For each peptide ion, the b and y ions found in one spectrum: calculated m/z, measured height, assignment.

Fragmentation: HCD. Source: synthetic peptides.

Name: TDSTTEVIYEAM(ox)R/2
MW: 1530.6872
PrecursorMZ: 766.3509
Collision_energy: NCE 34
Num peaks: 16
175.119 47 y1
217.082 100 b2
304.114 26 b3
322.154 6 y2
393.191 30 y3
405.162 2 b4
506.209 3 b5
522.234 31 y4
635.252 6 b6
685.297 80 y5
798.381 78 y6
897.450 52 y7
1026.492 28 y8
1127.540 25 y9
1228.588 6 y10
1315.620 7 y11

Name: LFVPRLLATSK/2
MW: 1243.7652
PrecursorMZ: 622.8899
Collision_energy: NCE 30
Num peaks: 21
147.113 34 y1
234.145 43 y2
261.160 100 b2
335.193 19 y3
360.228 11 b3
406.230 13 y4
443.279 27 y8^2+
492.814 35 y9^2+
519.314 1 y5
566.348 22 y10^2+
613.382 3 b5
632.398 2 y6
726.466 3 b6
788.499 1 y7
839.550 14 b7
885.552 94 y8
910.587 26 b8
984.620 38 y9
1011.635 30 b9
1098.667 26 b10
1131.688 10 y10

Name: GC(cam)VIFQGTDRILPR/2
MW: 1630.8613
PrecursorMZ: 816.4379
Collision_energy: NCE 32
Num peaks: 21
175.119 25 y1
218.059 62 b2
272.172 43 y2
317.128 100 b3
385.256 20 y3
430.212 31 b4
464.272 9 y8^2+
498.340 16 y4
528.301 6 y9^2+
577.280 15 b5
601.836 16 y10^2+
654.441 76 y5
658.378 16 y11^2+
707.912 18 y12^2+
927.537 11 y8
978.435 6 b9
1055.596 5 y9
1134.536 9 b10
1202.664 10 y10
1247.620 11 b11
1360.704 29 b12